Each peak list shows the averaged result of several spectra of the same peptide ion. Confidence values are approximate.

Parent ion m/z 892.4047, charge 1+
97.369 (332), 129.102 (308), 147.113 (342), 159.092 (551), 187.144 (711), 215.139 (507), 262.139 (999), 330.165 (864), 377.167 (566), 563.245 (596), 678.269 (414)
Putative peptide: TLDWDDK
Match confidence: high, 99%
Other possibilities: -
Mods: none; Protein match: Glycerol kinase (glpK, P0A6F3); Taxon: Escherichia coli; Order taken from the database: T1-L2
Peaks accounted for:
262.139 y2
330.165 b3
187.144 a2
563.245 y4
377.167 y3
159.092 imm. W
215.139 b2
678.269 y5
147.113 y1
129.102 y1-H2O

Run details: The biological material was derived from Escherichia coli. Frag. method: HCD.